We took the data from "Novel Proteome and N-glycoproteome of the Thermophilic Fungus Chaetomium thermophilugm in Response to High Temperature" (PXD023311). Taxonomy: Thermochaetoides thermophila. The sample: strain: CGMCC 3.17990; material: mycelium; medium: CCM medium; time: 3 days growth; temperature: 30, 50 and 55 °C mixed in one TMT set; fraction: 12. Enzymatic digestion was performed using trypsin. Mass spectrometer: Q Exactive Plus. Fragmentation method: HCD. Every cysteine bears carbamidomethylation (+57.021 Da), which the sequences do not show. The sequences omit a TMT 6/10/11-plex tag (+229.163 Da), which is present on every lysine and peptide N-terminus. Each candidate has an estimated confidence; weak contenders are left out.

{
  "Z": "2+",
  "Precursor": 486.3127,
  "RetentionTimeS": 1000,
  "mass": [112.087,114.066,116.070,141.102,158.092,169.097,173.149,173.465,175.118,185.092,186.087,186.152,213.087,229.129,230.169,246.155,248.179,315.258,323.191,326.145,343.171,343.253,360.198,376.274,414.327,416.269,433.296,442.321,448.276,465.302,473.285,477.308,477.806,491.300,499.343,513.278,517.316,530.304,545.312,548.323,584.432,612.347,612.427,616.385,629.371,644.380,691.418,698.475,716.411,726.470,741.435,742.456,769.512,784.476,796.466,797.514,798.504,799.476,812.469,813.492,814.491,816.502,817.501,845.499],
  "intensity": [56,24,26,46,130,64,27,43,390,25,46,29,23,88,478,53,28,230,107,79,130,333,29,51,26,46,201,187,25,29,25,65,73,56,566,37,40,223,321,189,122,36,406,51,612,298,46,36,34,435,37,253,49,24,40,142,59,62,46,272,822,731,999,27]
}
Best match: IVGINAR, 0.99
Mods: only the fixed ones | Molecular formula: C40[13C]4H79N12[15N]O11 | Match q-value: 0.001 | Protein: rRNA 2'-O-methyltransferase fibrillarin (CTHT_0067980, G0SGY2) | Location: 238-244 | Species: Chaetomium thermophilum
Assignments: R-17 immonium at 112.087, y1-17 at 158.092, y1 at 175.118, internal-NA at 186.087, y2-17 at 229.129, cleaved tag at 230.169, y2 at 246.155, a1 at 315.258, y3-17 at 343.171, b1 at 343.253, y3 at 360.198, a2 at 414.327, b2 at 442.321, y4 at 473.285, precursor-18(2+) at 477.308, precursor-18(2+) M+1 at 477.806, b3 at 499.343, y5-17 at 513.278, y5 at 530.304, a4 at 584.432, y6-17 at 612.347, b4 at 612.427, y6 at 629.371, a5 at 698.475, b5 at 726.470, a6 at 769.512, b6 at 797.514